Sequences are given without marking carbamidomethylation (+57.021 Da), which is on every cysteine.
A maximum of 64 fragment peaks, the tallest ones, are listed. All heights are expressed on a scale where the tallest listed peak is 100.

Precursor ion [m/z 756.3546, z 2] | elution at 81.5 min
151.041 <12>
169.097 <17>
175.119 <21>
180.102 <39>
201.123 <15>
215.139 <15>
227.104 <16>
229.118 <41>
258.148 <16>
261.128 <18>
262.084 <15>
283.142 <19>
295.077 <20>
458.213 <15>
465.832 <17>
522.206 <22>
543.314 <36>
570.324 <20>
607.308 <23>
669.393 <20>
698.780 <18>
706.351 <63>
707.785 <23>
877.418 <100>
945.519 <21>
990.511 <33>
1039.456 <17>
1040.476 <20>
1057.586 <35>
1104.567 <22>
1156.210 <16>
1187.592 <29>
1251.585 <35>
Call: IM[+15.9949]M[+15.9949]NIGNPESAFR (confidence 90%)
Elemental formula: C63H102N18O21S2
Calculated mass: 1510.6908 Da
Share of listed intensity explained: 34%
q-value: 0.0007
Source protein: Phosphoenolpyruvate synthase (ppsA, O67899)
Position in protein: 498-510
Taxon: Aquifex aeolicus
Observed mass: 1510.695 Da
Stretches of unproven order: I1-M2, M3-N4, G6-N7, P8-F12
Assignments:
  175.119 y1
  261.128 b2
  522.206 b4
  706.351 y6
  877.418 y8
  990.511 y9
  1251.585 y11
Likely interfering peptide: AKDVGVVEPANYNSSTQTVISGEKPAVEK (4+, m/z 755.14): y5 543.314, b6 570.324, b7 669.393, y10 1057.586

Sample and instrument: Species: Aquifex aeolicus. The sample: strain: VF5; material: cells; medium: SME mineral medium with H2/CO2 and thiosulfate; time: late exponential phase; extract: soluble fraction. The enzyme used for digestion was trypsin. Acquisition details: instrument Q Exactive, fragmentation HCD.